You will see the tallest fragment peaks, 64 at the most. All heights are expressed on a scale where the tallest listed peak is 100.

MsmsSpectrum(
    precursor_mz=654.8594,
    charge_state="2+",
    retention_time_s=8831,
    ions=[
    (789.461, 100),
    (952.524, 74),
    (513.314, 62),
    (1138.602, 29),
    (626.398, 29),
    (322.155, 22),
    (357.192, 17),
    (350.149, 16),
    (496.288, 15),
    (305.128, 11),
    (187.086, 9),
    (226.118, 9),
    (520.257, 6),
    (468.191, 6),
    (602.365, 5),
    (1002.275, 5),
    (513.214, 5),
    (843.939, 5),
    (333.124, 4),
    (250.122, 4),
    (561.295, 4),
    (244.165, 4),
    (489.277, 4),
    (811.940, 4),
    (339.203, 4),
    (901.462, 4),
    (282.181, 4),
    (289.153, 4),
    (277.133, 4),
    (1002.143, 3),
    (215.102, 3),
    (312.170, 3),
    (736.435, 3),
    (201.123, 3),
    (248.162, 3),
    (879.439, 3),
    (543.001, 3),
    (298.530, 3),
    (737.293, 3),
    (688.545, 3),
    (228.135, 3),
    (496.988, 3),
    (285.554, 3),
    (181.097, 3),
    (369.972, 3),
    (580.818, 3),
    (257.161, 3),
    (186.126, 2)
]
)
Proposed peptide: AVWYYLPQIR
Est. probability: 99%
Modifications: none
Calculated monoisotopic mass: 1307.7026 Da
Matched intensity: 74%
Cleavages seen: 5 of 9
From protein: HTH cro/C1-type domain-containing protein (CT1561, Q8KC65)
Stretches of unproven order: A1-V2, P7-R10
Peak assignments:
  226.118 internal PQ
  322.155 internal WY-CO
  339.203 internal LPQ
  350.149 internal WY
  357.192 b3
  496.288 y4-NH3
  513.214 internal WYY
  513.314 y4
  520.257 b4
  561.295 y8-NH3++
  626.398 y5
  789.461 y6
  952.524 y7
  1138.602 y8

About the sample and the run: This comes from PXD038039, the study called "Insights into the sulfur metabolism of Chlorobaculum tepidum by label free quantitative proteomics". Species: Chlorobaculum tepidum TLS. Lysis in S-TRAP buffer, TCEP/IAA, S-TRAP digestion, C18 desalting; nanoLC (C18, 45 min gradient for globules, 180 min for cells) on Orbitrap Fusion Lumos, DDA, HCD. Sample details: material: whole cell lysate; time: 40 hours post incubation. Proteins were subjected to digestion with trypsin. The spectra were recorded with HCD fragmentation.